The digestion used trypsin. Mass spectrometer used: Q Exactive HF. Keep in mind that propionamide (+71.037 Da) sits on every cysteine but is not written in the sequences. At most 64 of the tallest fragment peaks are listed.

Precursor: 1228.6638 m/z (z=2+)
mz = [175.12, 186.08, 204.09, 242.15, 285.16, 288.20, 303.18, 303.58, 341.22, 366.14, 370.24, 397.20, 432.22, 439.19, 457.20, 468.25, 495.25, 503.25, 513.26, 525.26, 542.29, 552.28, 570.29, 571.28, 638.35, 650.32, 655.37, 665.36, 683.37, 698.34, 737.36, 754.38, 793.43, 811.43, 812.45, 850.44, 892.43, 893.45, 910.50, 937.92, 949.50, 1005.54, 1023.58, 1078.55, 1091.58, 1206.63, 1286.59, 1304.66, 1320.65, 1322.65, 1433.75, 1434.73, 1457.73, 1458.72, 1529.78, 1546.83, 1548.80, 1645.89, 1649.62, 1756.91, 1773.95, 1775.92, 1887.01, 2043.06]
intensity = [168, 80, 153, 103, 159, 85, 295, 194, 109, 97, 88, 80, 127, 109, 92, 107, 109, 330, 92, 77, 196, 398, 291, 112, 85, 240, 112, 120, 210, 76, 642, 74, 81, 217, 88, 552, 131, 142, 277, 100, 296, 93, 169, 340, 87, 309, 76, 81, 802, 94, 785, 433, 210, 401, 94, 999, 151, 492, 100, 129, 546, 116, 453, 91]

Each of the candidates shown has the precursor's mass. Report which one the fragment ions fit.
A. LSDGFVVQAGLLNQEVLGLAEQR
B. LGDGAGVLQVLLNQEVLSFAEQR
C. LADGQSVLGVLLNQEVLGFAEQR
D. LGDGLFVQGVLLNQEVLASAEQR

B fits best. The b and y ion matches total 4 for A, 20 for B, 5 for C and 4 for D.

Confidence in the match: secure, 99%
Peak identities: {"y1": 175.12, "internal-LQ": 242.15, "internal-GAGV": 285.16, "y2": 303.18, "internal-VLQ": 341.22, "y3": 432.22, "y4": 503.25, "a7": 542.29, "b7-H2O": 552.28, "b7": 570.29, "y5": 650.32, "a8": 655.37, "b8-H2O": 665.36, "b8": 683.37, "y6": 737.36, "b9": 811.43, "y7": 850.44, "b10": 910.50, "y8": 949.50, "b11": 1023.58, "y9": 1078.55, "y11": 1320.65, "y12": 1433.75, "y13-NH3": 1529.78, "y13": 1546.83, "y14": 1645.89, "y15-NH3": 1756.91, "y15": 1773.95, "y16": 1887.01}